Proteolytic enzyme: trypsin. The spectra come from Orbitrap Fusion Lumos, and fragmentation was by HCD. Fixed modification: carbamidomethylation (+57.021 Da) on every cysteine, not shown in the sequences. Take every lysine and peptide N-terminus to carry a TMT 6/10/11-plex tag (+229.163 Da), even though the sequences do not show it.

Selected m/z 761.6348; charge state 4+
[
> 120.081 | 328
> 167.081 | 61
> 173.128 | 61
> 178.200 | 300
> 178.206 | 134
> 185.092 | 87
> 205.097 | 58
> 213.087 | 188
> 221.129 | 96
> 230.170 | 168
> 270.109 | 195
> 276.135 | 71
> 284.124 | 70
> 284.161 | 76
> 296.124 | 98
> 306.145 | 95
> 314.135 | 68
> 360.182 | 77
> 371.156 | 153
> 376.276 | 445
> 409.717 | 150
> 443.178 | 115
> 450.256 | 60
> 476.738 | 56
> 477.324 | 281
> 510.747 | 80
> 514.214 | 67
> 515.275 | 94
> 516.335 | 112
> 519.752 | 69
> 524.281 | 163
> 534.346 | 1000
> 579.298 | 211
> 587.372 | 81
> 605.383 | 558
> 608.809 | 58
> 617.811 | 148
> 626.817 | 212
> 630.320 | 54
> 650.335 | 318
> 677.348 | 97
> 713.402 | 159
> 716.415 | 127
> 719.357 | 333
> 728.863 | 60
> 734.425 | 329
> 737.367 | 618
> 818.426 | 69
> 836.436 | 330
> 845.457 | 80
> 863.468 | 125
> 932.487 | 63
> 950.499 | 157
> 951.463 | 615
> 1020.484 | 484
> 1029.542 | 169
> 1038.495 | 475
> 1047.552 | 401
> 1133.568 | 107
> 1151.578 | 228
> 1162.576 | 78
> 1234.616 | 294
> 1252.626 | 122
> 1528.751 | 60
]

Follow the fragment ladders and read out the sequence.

The neutral mass is 3042.510 Da for the 4+ precursor at m/z 761.6348.

y series, C-terminal residue first, counted from water plus a proton (19.018):
y1 376.276: +357.258 = K(+229.16)
y2 477.324: +101.048 = T
y3 534.346: +57.022 = G
y4 605.383: +71.037 = A
y5 734.425: +129.042 = E
y6 863.468: +129.043 = E
y7 950.499: +87.031 = S
y8 1047.552: +97.053 = P
y9 1162.576: +115.024 = D
Between the last y ion and the whole peptide (MH+): 1880.94 = a gap, left open

Start at 1.007 (a proton) and follow the b series from the N-terminus:
b2 450.256: +449.249 = possibly G + Y, after taking off the terminal +229.16
b3 579.298: +129.042 = E
b4 650.335: +71.037 = A
b5 737.367: +87.032 = S
b6 836.436: +99.069 = V
b7 951.463: +115.027 = D
b8 1038.495: +87.032 = S
b9 1151.578: +113.083 = L/I
b10 1252.626: +101.048 = T

Between the cleavages of b 1252.626 and y 1162.576, by the precursor mass: 629.32 = a gap, left open

From these steps alone: {449.249}EASVDSLT{629.32}DPSEEAGTK. Mass does not tell L from I, so L stands for either.

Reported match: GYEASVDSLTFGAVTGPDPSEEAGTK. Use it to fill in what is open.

- [TMT6plex]-GY: calculated 449.248, observed 449.249
- FGAVTGP: calculated 629.317, observed 629.32
Calculated mass 3042.508 Da; observed 3042.510 Da.

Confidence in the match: 99%
Fragment assignments: 120.081 [imm(F)]; 167.081 [int(PS-H2O)]; 185.092 [int(PS)]; 205.097 [int(FG)]; 213.087 [int(PD)]; 230.170 [intact tag]; 270.109 [int(GPD)]; 276.135 [int(FGA)]; 296.124 [int(PSE-H2O)]; 306.145 [int(TFG)]; 314.135 [int(PSE)]; 371.156 [int(TGPD)]; 376.276 [y1]; 443.178 [int(PSEE)]; 450.256 [b2]; 477.324 [y2]; 514.214 [int(PSEEA)]; 515.275 [y8-H2O²⁺]; 516.335 [y3-H2O]; 524.281 [y8²⁺]; 534.346 [y3]; 579.298 [b3]; 587.372 [y4-H2O]; 605.383 [y4]; 630.320 [y10²⁺]; 650.335 [b4]; 716.415 [y5-H2O]; 719.357 [b5-H2O]; 734.425 [y5]; 737.367 [b5]; 818.426 [b6-H2O]; 836.436 [b6]; 845.457 [y6-H2O]; 863.468 [y6]; 932.487 [y7-H2O]; 950.499 [y7]; 951.463 [b7]; 1020.484 [b8-H2O]; 1029.542 [y8-H2O]; 1038.495 [b8]; 1047.552 [y8]; 1133.568 [b9-H2O]; 1151.578 [b9]; 1162.576 [y9]; 1234.616 [b10-H2O]; 1252.626 [b10]